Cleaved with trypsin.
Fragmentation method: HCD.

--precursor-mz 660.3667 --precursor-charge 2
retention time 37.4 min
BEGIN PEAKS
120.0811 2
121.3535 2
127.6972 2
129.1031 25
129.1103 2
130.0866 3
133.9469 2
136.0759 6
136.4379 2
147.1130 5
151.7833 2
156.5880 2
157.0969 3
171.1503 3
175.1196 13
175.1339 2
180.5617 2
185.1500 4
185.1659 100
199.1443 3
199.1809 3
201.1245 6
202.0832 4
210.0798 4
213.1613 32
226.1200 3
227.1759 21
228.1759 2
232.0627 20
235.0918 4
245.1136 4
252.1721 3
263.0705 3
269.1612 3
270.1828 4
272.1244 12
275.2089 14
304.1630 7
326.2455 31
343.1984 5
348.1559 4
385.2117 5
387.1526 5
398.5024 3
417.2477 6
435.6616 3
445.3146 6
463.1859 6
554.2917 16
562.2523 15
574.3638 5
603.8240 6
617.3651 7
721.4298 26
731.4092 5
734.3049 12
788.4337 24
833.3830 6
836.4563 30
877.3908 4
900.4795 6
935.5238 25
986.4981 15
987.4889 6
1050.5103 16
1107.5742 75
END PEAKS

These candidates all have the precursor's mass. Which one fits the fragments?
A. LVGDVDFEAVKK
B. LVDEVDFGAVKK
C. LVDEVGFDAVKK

A: LVGDVDFEAVKK. b and y ions that find a matching peak: 13 for A, 7 for B and 7 for C.

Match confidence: 99%
Peak annotations: 147.1130 (y1 +K) | 275.2089 (y2 +K) | 445.3146 (y4 +AV) | 574.3638 (y5 +E) | 721.4298 (y6 +F) | 836.4563 (y7 +D) | 935.5238 (y8 +V) | 1107.5742 (y10 +GD) | 554.2917 (y10^2) | 603.8240 (y11^2 +V) | 213.1613 (b2 +LV) | 270.1828 (b3 +G) | 385.2117 (b4 +D) | 129.1031 (y1-H2O) | 130.0866 (y1-NH3) | 252.1721 (b3-H2O) | 185.1659 (a2) | 157.0969 (VG internal) | 272.1244 (VGD internal) | 348.1559 (FEA internal) | 387.1526 (GDVD internal) | 463.1859 (DFEA internal) | 120.0811 (F immonium)